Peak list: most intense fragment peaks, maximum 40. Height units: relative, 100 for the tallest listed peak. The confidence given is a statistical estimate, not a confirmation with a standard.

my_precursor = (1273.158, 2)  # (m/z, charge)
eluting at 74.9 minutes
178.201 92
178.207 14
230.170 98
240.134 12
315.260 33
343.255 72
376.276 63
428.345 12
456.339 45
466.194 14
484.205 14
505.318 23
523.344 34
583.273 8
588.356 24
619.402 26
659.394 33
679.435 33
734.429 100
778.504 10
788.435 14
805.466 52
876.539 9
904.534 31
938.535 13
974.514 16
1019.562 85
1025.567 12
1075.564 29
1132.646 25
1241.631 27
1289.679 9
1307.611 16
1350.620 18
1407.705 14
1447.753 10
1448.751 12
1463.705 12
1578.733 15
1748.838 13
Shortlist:
  EDVGTVVGIDLGTTYSC[+57.0215]VGVFK[+229.1629] (0.90)
Formula: C110[13C]4H182N25[15N]O37S
Calculated monoisotopic mass: 2544.2984 Da
Explained intensity: 26%
Bond coverage: 8 of 21
Protein match: Endoplasmic reticulum chaperone BiP (Hspa5, P20029)
Taxon: Mus musculus
Stretches of unproven order: E1-L11, G12-T13, T14-Y15, G19-V20
Peak assignments: tag ion = 230.17 | y1 = 376.28 | y2 = 523.34 | y4 = 679.44 | b5-H2O = 484.21 | y6 = 938.54 | y7 = 1025.57 | y11 isotope = 1448.75 | y5 = 778.50 | y11 = 1447.75 | y9 = 1289.68 | b6-H2O = 583.27

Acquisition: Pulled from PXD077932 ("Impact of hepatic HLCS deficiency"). This sample is of Mus musculus origin. Experimental condition: run type: fraction series; material: liver; genotype: Hlcs floxed; time: 24 h fasted; tmt mix: eGFP-injected control and iCre-injected Hlcs liver knockout; fraction: 3. The proteins had been digested by trypsin. For these measurements the instrument was Orbitrap Fusion Lumos and fragmentation was done by HCD.